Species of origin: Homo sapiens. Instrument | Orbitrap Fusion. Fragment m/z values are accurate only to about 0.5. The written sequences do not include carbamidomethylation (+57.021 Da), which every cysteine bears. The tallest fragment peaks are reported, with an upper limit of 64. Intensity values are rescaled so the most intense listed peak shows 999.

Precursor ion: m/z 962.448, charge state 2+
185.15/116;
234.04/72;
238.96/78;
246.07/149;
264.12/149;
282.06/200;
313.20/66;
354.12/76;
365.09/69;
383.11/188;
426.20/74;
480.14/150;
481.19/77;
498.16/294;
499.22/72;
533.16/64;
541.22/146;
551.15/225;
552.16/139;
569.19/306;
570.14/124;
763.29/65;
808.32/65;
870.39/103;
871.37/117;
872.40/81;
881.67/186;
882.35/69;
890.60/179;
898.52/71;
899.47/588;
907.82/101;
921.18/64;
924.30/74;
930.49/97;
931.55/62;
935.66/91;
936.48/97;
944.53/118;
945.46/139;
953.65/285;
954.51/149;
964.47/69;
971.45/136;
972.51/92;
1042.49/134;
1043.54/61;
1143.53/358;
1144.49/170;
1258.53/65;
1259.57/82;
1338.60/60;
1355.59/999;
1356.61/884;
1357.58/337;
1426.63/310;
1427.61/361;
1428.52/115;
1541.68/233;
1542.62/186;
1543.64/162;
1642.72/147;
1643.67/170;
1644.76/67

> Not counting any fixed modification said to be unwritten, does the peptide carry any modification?
Yes. Modification(s): a heavy SILAC label on R18.

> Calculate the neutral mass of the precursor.
1922.881 Da, i.e. (m/z − 1.00728) × 2.

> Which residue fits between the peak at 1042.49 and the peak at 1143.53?
It works out to 101.04, which fits threonine (T) (residue mass 101.05).

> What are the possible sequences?
GSHTDAPDTATGNCLLQR[Label:13C(6)15N(4)] (99%)

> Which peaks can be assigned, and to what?
185.15: y(1); 264.12: b(3)-H2O; 282.06: b(3); 313.20: y(2); 365.09: b(4)-H2O; 383.11: b(4); 426.20: y(3); 480.14: b(5)-H2O; 498.16: b(5); 499.22: b(5)+i; 541.22: a(6); 551.15: b(6)-H2O; 569.19: b(6); 570.14: b(6)+i; 763.29: b(8)-H2O; 870.39: y(7); 882.35: b(9); 890.60: y(16)^2; 953.65: parent-H2O^2; 971.45: y(8); 972.51: y(8)+i; 1042.49: y(9); 1043.54: y(9)+i; 1143.53: y(10); 1144.49: y(10)+i; 1258.53: y(11); 1338.60: y(12)-NH3; 1355.59: y(12); 1356.61: y(12)+i; 1426.63: y(13); 1541.68: y(14); 1542.62: y(14)+i; 1642.72: y(15); 1643.67: y(15)+i

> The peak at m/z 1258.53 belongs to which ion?
m/z: 1258.53 | Ion: y(11) | Description: the last 11 residues (DTATGNCLLQR), charge 1+

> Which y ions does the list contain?
y1, y2, y3, y7, y8, y9, y10, y11, y12, y13, y14, y15 and y16.